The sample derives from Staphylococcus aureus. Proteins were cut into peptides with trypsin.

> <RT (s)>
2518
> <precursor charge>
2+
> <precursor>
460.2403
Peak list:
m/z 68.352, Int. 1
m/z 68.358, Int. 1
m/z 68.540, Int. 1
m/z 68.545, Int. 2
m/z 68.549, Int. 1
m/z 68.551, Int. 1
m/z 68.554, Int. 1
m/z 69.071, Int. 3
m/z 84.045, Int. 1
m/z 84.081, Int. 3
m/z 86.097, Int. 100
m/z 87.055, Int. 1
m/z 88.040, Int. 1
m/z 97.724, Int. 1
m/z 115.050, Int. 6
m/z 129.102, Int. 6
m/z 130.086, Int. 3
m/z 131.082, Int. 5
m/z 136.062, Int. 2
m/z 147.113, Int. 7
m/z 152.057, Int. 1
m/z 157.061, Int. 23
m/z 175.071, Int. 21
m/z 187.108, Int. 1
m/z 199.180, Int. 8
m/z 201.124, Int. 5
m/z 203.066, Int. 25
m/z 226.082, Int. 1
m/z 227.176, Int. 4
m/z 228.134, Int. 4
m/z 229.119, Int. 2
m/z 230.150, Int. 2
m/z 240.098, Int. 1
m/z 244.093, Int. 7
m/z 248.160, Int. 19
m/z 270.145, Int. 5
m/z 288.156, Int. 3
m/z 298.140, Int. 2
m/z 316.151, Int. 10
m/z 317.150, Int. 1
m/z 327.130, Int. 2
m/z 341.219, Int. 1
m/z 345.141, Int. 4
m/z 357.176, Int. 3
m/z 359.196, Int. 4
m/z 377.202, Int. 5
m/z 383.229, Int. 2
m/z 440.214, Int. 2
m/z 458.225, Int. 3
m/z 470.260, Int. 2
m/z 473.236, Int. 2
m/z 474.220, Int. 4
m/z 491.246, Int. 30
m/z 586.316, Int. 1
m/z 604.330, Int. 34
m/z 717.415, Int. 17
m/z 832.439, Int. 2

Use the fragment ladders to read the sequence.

Converting the precursor at m/z 460.2403 (2+) to neutral mass gives 918.466 Da.

y ladder as read from the C-terminus, with water plus a proton (19.018) as the base:
y1 147.113: +128.095 = K
y2 248.160: +101.047 = T
y3 377.202: +129.042 = E
y4 491.246: +114.044 = N
y5 604.330: +113.084 = L/I
y6 717.415: +113.085 = L/I
y7 832.439: +115.024 = D
Last y -> MH+ (whole peptide): 87.03 = S

b-ion ladder, read starting at the N-terminus, from a single proton (1.007):
b2 203.066: +202.059 = a gap (could be A + M, or D + S, in either order)
b3 316.151: +113.085 = L/I

The match is SDIINETK (calculated mass 918.466 Da). The ladders do not distinguish L from I.

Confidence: high
Ion assignments: 84.045 (imm(E-18)); 84.081 (imm(K-17)); 86.097 (imm(L/I)); 87.055 (imm(N)); 88.040 (imm(D)); 129.102 (y1-18); 130.086 (y1-17); 147.113 (y1); 175.071 (a2); 199.180 (internal-II-28); 201.124 (internal-DI-28); 203.066 (b2); 226.082 (internal-NE-18); 227.176 (internal-II); 228.134 (internal-IN); 229.119 (internal-DI); 230.150 (y2-18); 244.093 (internal-NE); 248.160 (y2); 288.156 (a3); 298.140 (b3-18); 316.151 (b3); 327.130 (internal-NET-18); 341.219 (internal-IIN); 345.141 (internal-NET); 357.176 (internal-INE); 359.196 (y3-18); 377.202 (y3); 458.225 (internal-INET); 470.260 (internal-IINE); 473.236 (y4-18); 474.220 (y4-17); 491.246 (y4); 586.316 (y5-18); 604.330 (y5); 717.415 (y6); 832.439 (y7)